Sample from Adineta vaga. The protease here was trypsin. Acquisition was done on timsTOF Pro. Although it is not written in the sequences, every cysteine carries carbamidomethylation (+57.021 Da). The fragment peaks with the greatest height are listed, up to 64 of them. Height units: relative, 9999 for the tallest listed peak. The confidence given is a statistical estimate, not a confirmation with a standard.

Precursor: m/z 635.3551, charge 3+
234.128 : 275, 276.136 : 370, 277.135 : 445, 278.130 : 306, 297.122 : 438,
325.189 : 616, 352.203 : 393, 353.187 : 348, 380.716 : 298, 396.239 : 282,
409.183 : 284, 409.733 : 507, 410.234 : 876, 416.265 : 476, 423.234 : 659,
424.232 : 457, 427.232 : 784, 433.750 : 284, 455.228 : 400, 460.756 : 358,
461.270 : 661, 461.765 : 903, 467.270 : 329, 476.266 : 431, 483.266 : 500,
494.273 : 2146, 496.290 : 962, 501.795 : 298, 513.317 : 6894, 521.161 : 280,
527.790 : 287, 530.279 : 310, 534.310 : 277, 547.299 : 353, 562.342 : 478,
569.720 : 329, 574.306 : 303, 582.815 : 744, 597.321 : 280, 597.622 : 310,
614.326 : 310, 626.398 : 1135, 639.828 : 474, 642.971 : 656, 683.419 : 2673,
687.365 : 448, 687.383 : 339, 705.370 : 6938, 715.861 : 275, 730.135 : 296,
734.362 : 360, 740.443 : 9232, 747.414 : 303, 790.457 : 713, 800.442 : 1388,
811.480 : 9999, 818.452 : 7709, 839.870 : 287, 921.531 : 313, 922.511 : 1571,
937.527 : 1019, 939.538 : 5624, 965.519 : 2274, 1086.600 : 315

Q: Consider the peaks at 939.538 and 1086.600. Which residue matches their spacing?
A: Between the peaks lies a gap of 147.062, matching phenylalanine (F), for which the residue mass is 147.068.

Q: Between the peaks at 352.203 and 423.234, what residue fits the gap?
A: The spacing of 71.031 matches alanine (A), whose residue mass is 71.037.

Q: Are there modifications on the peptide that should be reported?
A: No modification to report.

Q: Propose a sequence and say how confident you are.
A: LHTAAPNLFQAGGLPAGLR, confident, 99%

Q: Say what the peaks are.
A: y4 at 416.265, y5 at 513.317, y6 at 626.398, y7 at 683.419, y8 at 740.443, y9 at 811.480, y10 at 939.538, y11 at 1086.600, b3 at 352.203, b4 at 423.234, b5 at 494.273, b7 at 705.370, b7++ at 353.187, b8 at 818.452, b8++ at 409.733, b9 at 965.519, b9++ at 483.266, b10++ at 547.299, b11++ at 582.815, b13++ at 639.828, y5-NH3 at 496.290, y10-NH3 at 922.511, y10-NH3++ at 461.765, b5-H2O at 476.266, b7-H2O at 687.365, b8-H2O at 800.442, b11-NH3++ at 574.306, a8 at 790.457, a9 at 937.527, internal-FQ at 276.136, internal-PNL at 325.189